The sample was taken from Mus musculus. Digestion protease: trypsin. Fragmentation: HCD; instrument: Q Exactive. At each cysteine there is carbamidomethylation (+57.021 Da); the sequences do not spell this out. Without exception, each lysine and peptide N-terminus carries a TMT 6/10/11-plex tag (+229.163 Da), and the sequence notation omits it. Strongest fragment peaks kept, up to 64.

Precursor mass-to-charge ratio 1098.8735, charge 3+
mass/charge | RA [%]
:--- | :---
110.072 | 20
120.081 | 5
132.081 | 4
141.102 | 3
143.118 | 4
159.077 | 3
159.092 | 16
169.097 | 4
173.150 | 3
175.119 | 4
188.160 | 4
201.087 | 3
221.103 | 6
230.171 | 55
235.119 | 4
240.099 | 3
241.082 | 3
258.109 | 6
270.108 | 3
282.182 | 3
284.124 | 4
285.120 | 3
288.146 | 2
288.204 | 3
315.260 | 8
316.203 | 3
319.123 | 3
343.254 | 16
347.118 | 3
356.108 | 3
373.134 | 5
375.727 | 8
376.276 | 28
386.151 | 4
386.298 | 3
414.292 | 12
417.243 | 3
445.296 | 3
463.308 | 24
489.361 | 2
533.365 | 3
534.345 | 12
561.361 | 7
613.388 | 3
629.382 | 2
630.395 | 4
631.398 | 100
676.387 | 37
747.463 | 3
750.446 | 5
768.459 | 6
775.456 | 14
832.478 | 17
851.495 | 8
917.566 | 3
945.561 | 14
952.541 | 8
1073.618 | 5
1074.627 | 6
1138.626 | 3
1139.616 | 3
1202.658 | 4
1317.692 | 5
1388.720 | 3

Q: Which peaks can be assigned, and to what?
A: 376.276 y1, 463.308 y2, 534.345 y3, 631.398 y4, 316.203 y4(2+), 768.459 y5, 343.254 b1, 414.292 b2, 561.361 b3, 676.387 b4, 775.456 b5, 832.478 b6, 945.561 b7, 1073.618 b8, 1202.658 b9, 1317.692 b10, 1388.720 b11, 445.296 y2-H2O, 613.388 y4-H2O, 750.446 y5-H2O, 375.727 y5-H2O(2+), 851.495 y6-CH4SO, 952.541 y7-CH4SO, 1138.626 y8-CH4SO, 315.260 a1, 386.298 a2, 533.365 a3, 747.463 a5, 917.566 a7, 141.102 internal-PA-CO, 159.077 internal-TG, 169.097 internal-PA, 201.087 internal-EA, 235.119 internal-HP, 240.099 internal-QE-H2O, 258.109 internal-QE, 319.123 internal-CW-CO, 347.118 internal-CW, 373.134 internal-QED, 386.151 internal-TM(+15.99)H, 110.072 imm. H, 120.081 imm. F, 159.092 imm. W, 230.171 tag ion, 1074.627 b8+i

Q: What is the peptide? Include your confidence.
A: LAFDVGLQEDATGEACWWTM(+15.99)HPASK
Certainty: 98%

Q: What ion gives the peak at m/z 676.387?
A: At m/z 676.387 the ion is b4, which denotes the first 4 residues (LAFD), charge 1+.